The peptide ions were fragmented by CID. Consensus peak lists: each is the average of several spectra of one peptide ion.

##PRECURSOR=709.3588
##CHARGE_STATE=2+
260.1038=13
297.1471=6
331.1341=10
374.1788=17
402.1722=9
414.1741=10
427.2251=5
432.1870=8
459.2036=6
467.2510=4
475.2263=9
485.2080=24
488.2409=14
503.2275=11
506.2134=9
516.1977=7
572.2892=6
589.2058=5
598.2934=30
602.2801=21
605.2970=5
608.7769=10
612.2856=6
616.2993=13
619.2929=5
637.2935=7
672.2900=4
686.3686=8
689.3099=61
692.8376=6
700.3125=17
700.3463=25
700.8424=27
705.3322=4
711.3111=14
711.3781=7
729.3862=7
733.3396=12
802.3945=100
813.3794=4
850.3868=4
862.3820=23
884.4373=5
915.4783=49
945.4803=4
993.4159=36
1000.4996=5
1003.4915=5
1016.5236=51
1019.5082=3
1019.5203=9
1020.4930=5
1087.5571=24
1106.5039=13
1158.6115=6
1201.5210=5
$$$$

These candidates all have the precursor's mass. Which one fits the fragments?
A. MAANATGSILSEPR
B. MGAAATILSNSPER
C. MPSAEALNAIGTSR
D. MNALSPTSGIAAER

B, that is, MGAAATILSNSPER. Matched b and y ion counts: 2 for A, 14 for B, 2 for C and 1 for D.

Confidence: 99%
Ion assignments: 488.2409: y(4), 602.2801: y(5), 689.3099: y(6), 802.3945: y(7), 915.4783: y(8), 1016.5236: y(9), 1087.5571: y(10), 1158.6115: y(11), 260.1038: b(3), 331.1341: b(4), 402.1722: b(5), 503.2275: b(6), 616.2993: b(7), 729.3862: b(8), 672.2900: y(6)-NH3, 485.2080: b(6)-H2O, 598.2934: b(7)-H2O, 711.3781: b(8)-H2O, 374.1788: a(5), 475.2263: a(6), 700.3463: prec-H2O^2, 700.8424: prec-NH3^2